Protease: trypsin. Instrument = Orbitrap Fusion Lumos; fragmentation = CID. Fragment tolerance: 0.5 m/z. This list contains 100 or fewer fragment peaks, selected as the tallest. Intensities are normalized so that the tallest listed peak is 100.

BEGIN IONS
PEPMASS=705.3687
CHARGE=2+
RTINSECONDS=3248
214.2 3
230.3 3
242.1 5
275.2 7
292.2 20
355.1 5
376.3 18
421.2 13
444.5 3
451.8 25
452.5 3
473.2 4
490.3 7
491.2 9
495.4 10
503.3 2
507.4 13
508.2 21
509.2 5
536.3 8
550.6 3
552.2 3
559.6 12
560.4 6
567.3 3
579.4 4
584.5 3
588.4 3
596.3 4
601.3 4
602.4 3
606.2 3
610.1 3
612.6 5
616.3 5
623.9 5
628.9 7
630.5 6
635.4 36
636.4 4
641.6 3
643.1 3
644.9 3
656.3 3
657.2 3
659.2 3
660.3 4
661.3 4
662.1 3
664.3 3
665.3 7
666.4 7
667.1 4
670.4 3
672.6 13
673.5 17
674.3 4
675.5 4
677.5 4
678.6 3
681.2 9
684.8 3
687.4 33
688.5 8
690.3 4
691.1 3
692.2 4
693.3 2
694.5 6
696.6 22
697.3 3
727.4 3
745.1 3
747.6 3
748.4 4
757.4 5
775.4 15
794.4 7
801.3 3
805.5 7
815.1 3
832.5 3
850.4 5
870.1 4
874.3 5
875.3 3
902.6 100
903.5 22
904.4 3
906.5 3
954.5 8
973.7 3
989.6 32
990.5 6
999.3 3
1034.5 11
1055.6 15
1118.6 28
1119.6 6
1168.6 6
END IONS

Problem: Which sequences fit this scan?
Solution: YQESPGIQMK[+229.1629]
Confidence in the match: 0.99

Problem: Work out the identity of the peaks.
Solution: {"b2-NH3": 275.2, "b2": 292.2, "y1": 376.3, "b3": 421.2, "y6 2+": 451.8, "b4-NH3": 491.2, "y7 2+": 495.4, "y2": 507.4, "b4": 508.2, "b4 iso1": 509.2, "y3": 635.4, "y3 iso1": 636.4, "precursor-H2O 2+": 696.6, "y4": 748.4, "b7-H2O": 757.4, "b7": 775.4, "y5": 805.5, "y6": 902.6, "y7": 989.6, "y7 iso1": 990.5, "b9": 1034.5, "y8": 1118.6, "y8 iso1": 1119.6}

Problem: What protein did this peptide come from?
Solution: Probable ATP-dependent RNA helicase DDX20 (DDX20, Q9UHI6), residues 711 to 720.

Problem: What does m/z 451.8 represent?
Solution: The ion at m/z 451.8 is y6 2+, corresponding to the last 6 residues (PGIQMK), charge 2+.